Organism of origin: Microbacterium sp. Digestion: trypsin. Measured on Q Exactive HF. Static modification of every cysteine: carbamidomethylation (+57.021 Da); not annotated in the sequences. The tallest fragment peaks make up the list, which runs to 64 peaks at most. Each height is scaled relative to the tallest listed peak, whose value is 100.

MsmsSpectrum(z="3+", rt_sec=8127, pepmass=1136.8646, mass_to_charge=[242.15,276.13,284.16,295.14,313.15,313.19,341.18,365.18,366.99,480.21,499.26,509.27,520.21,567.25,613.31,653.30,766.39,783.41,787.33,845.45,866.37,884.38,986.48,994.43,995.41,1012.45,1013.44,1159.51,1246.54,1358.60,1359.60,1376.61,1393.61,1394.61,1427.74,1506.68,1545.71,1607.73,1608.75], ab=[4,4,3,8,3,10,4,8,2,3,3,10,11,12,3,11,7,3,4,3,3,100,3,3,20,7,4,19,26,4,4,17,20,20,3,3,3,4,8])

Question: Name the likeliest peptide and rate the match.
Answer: QIAWNGLGYEEDPAGSLTLFSFQPGYSDSMK
Confidence: 99%

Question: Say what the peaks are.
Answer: 884.38 = y8, 1246.54 = y11, 1394.61 = y12 isotope, 1393.61 = y12, 995.41 = y9-NH3, 1159.51 = y10, 1376.61 = b12, 567.25 = y5, 653.30 = b6-NH3, 520.21 = int. PGYSD, 313.19 = b3, 365.18 = y3, 766.39 = b7-NH3, 1012.45 = y9, 787.33 = y7, 276.13 = int. FQ, 1607.73 = y14, 242.15 = b2, 1359.60 = b12-NH3, 1358.60 = b12-H2O, 480.21 = y4, 313.15 = int. PAGS, 866.37 = y8-H2O, 783.41 = b7, 1506.68 = y13, 986.48 = b9-NH3, 613.31 = b5, 499.26 = b4, 994.43 = y9-H2O

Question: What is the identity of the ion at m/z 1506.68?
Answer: m/z 1506.68, ion y13, the last 13 residues (LFSFQPGYSDSMK), charge 1+.

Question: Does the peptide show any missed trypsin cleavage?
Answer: There are none.